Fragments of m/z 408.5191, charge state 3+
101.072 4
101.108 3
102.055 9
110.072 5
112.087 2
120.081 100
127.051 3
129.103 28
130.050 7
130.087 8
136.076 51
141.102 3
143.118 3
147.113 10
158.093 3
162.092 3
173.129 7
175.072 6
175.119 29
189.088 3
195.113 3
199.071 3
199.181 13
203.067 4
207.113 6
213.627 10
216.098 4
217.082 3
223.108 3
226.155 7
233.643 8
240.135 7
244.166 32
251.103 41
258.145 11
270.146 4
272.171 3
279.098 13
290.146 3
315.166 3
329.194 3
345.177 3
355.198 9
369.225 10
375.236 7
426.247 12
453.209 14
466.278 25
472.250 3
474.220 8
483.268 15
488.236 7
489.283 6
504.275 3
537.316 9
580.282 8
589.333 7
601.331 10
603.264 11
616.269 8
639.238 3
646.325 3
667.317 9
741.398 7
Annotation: 147.11 y1 +K, 244.17 y2 +P, 488.24 y4 +DE, 603.26 y5 +D, 258.15 b2 +KE, 345.18 b3 +S, 474.22 b4 +E, 129.10 y1-H2O, 130.09 y1-NH3, 226.16 y2-H2O, 355.20 y3-H2O, 240.14 b2-H2O, 101.11 a1, 102.06 immonium E, 120.08 immonium F
Candidate: KESEFDDEPK 99%
Modified residues: none
Monoisotopic mass: 1222.5354 Da
Precursor mass error: +0.1 ppm
Intensity explained: 38%
Cleavages seen: 7 of 9
Taxon: Homo sapiens

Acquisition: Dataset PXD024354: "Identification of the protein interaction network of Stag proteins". The material is from Homo sapiens. Proteolysis was carried out with trypsin. Mass spectrometer: Q Exactive. The software merged each recognised isotope cluster into one peak at charge 1.